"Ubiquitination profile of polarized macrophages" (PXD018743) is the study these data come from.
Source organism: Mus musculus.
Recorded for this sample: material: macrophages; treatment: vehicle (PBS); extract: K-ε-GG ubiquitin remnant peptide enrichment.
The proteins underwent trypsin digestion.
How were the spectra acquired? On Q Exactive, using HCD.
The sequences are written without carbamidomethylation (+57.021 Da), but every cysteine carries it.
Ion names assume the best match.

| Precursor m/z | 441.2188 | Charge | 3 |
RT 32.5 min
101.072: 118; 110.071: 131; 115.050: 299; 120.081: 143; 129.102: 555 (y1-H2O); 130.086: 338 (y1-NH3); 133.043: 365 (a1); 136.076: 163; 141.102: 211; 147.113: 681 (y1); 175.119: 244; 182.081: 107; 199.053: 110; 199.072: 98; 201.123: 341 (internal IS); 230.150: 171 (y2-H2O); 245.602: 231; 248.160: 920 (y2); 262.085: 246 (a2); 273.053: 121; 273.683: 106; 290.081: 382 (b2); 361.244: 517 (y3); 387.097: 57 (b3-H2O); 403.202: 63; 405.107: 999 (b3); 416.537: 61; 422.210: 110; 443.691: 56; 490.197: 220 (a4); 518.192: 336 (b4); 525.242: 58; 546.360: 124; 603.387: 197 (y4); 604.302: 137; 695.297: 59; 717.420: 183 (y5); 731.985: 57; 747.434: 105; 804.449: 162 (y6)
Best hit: CEDISNK[+114.0429]LTK [confident]
Modifications: a diglycine remnant of ubiquitin on K7 | Molecular formula: C53H92N16O21S | Precursor mass error: +0.2 ppm | Explained intensity: 70% | Backbone bonds with an ion: 8 of 9 | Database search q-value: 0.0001 | Protein match: SWI/SNF-related matrix-associated actin-dependent regulator of chromatin subfamily A containing DEAD/H box 1 (Smarcad1, Q04692) | Location: 457-466 | Measured neutral mass: 1320.635 Da | Order not fixed by the main ion series: C1-E2